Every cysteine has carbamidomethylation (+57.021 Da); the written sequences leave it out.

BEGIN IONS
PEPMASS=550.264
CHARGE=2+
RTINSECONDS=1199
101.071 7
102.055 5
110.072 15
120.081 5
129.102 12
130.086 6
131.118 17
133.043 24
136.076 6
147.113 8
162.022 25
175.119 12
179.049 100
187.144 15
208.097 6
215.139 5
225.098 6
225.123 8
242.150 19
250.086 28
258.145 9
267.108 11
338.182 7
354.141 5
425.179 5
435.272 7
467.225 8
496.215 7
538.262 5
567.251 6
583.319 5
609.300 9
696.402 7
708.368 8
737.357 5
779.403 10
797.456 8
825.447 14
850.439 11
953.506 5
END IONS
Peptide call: LQISHEAAAC
ID confidence: 99%
Alternatives: none
Molecular formula: C45H74N14O16S
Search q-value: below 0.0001
Protein match: ATP-dependent RNA helicase A (DHX9, Q08211)
Organism: Homo sapiens
Measured neutral mass: 1098.513 Da
Termini: one end was not made by the enzyme
Order not shown by the fragments: L1-Q2, I3-E6
Marked peaks: 179.049 = y1; 250.086 = y2; 133.043 = imm C(cam); 242.150 = b2; 110.072 = imm H; 267.108 = internal HE; 850.439 = b8; 779.403 = b7; 708.368 = b6; 225.123 = b2-17; 467.225 = internal ISHE; 101.071 = imm Q; 338.182 = internal ISH; 225.098 = internal SH; 102.055 = imm E; 425.179 = internal SHEA; 354.141 = internal SHE

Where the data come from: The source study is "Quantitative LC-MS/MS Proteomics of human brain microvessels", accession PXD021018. Species of origin: Homo sapiens. Recorded for this sample: material: brain microvessels; extract: tryptic peptides (FASP). enzyme=trypsin. Measured on Q Exactive HF (HCD).